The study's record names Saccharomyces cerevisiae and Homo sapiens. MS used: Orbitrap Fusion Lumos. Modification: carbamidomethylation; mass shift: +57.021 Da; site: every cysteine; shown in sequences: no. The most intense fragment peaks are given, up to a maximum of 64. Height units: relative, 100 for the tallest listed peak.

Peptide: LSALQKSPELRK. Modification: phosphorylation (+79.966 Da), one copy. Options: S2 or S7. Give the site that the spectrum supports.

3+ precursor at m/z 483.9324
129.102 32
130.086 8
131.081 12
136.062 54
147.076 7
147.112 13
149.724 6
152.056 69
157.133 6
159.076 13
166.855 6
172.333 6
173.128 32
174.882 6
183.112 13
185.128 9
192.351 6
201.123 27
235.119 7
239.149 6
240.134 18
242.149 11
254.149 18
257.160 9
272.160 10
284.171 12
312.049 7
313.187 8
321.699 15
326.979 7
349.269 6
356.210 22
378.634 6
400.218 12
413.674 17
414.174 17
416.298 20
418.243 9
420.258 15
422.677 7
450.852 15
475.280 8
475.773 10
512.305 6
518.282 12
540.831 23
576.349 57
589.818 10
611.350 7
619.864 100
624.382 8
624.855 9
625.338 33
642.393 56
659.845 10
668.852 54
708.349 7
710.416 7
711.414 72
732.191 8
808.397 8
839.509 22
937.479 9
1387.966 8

Site assignment: S7 (LSALQKS[Phospho]PELRK). The signal assigned to b2 at 201.123, y9(2+) at 589.818 and y10(2+) at 625.338 is compatible with S7 and not with S2.

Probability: 99%
Ions assigned: 619.86 = y11-H3PO4(2+); 711.41 = y6-H3PO4; 576.35 = y10-H3PO4(2+); 642.39 = y5; 668.85 = y11(2+); 625.34 = y10(2+); 129.10 = y1-H2O; 173.13 = a2; 201.12 = b2; 540.83 = y9-H3PO4(2+); 356.21 = y6-H3PO4(2+); 839.51 = y7-H3PO4; 416.30 = y3; 254.15 = b3-H2O; 321.70 = y5(2+); 420.26 = y7-H3PO4(2+); 183.11 = b2-H2O; 147.11 = y1; 159.08 = int SA; 400.22 = int SALQ; 131.08 = int SA-CO; 242.15 = int LQ; 589.82 = y9(2+); 659.85 = y11-H2O(2+); 272.16 = b3; 185.13 = int AL; 937.48 = y7; 257.16 = int QK; 130.09 = y1-NH3; 313.19 = y5-NH3(2+); 808.40 = b7; 710.42 = b7-H3PO4; 157.13 = int AL-CO